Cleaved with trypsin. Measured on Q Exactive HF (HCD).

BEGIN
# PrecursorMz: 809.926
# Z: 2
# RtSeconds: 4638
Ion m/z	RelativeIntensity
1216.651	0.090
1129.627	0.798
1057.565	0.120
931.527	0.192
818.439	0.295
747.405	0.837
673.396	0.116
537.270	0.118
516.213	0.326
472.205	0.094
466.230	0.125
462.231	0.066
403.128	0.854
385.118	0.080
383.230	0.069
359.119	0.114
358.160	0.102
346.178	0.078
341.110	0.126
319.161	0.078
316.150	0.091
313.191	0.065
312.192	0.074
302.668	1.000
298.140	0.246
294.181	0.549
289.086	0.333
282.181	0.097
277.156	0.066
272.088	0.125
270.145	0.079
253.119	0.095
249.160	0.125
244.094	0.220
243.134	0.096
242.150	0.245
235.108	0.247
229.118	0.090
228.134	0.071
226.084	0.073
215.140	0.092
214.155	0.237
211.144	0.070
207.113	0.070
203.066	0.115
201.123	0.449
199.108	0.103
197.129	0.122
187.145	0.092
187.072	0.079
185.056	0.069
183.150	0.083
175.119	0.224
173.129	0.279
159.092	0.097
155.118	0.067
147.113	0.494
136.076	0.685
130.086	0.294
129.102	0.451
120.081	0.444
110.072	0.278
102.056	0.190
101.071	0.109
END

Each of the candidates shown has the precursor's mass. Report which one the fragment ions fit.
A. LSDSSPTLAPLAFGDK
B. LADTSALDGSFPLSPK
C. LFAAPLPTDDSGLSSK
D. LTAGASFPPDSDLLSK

Selected: A, LSDSSPTLAPLAFGDK.

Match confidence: very strong, 99%
Peaks accounted for: 147.113 y1, 319.161 y3, 466.230 y4, 537.270 y5, 747.405 y7, 818.439 y8, 931.527 y9, 1129.627 y11, 1216.651 y12, 201.123 b2, 316.150 b3, 129.102 y1-H2O, 130.086 y1-NH3, 298.140 b3-H2O, 472.205 b5-H2O, 173.129 a2, 282.181 int(LAP), 294.181 int(PTL-H2O), 312.192 int(PTL), 383.230 int(PTLA), 120.081 imm F